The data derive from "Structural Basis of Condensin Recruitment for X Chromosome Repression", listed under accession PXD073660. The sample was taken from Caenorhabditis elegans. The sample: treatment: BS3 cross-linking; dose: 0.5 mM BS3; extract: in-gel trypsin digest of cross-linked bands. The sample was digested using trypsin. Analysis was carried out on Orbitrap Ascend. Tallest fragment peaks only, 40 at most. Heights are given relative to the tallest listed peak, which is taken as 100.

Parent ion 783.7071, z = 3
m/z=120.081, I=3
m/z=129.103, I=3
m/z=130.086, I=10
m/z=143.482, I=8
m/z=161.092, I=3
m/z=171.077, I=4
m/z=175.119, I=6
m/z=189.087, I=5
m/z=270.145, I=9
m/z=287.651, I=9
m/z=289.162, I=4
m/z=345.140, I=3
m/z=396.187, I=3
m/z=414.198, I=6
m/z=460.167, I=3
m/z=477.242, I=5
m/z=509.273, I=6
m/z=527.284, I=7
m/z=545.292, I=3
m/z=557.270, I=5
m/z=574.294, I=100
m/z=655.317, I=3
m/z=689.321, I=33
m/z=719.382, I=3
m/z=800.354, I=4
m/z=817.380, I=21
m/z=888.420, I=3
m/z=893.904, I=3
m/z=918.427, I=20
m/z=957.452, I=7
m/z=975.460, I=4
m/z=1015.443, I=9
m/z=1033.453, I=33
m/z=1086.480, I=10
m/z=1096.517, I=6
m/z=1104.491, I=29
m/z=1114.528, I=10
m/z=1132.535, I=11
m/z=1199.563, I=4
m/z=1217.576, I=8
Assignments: y1 at 175.119, y2 at 289.162, y4 at 477.242, y5 at 574.294, y5^2 at 287.651, y6 at 689.321, y7 at 817.380, y8 at 918.427, y9 at 1033.453, y10 at 1104.491, y11 at 1217.576, b11 at 1132.535, y5-17 at 557.270, y7-17 at 800.354, y9-18 at 1015.443, y10-18 at 1086.480, y11-18 at 1199.563, b11-18 at 1114.528, internal ST-28 at 161.092, internal ST-18 at 171.077, internal ST at 189.087, internal DTQ at 345.140, internal DTQD at 460.167
Top candidate: (me2)-STVGSILDDSELADTQDPSTNR
Confidence in the match: toss-up
Precursor neutral mass: 2348.099 Da